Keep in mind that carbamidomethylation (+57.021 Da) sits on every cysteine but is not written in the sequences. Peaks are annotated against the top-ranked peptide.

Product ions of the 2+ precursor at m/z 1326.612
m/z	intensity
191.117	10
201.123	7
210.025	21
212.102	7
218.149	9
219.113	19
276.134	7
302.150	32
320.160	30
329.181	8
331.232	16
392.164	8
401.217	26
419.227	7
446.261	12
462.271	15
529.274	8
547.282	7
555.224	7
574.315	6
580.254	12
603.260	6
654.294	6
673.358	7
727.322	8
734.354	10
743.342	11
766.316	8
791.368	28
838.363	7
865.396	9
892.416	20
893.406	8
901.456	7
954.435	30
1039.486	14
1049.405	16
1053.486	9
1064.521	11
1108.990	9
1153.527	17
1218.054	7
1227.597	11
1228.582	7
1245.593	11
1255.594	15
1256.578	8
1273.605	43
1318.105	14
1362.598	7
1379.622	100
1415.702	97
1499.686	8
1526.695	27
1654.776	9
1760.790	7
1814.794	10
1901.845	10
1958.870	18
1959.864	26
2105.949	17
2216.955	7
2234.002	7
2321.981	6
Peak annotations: y2 +AK 218.149, y3 +L 331.232, y4 +D 446.261, y5 +Q 574.315, y6 +C 734.354, y7 +G 791.368, y8 +T 892.416, y9 +F 1039.486, y10 +N 1153.527, y12 +PE 1379.622, y13 +F 1526.695, y14 +K 1654.776, y15 +C 1814.794, y16 +S 1901.845, y17 +G 1958.870, y18 +F 2105.949, y18(2+) 1053.486, y19 +Q 2234.002, b2 +AF 219.113, b3 +T 320.160, b4 +V 419.227, b5 +Q 547.282, b11 1273.605, b13 +PE 1499.686, b15 +NF 1760.790, b20 2321.981, b21(2+) +L 1218.054, y2-NH3 201.123, y12-NH3 1362.598, y19-NH3 2216.955, y19-NH3(2+) 1108.990, b3-H2O 302.150, b4-H2O 401.217, b5-H2O 529.274, b11-H2O 1255.594, b11-NH3 1256.578, a2 191.117, parent-NH3(2+) 1318.105, int. QF 276.134, int. TVQ 329.181, y17 13C 1959.864
Proposed peptide: AFTVQFGSCKFPENFTGCQDLAK
Probability: 99%
Molecular formula: C118H174N30O36S2
Matched intensity: 67%
Species: Arabidopsis thaliana
Neutral mass: 2651.209 Da
Order taken from the database: A1-F2, P12-E13, A22-K23

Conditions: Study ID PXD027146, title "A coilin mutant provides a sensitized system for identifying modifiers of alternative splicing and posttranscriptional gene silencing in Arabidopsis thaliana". The sample was sourced from Arabidopsis thaliana. Recorded for this sample: strain: Col-0; material: seedlings; time: 2 weeks old. enzyme=trypsin. The measurements used Q Exactive as the mass spectrometer and HCD for fragmentation.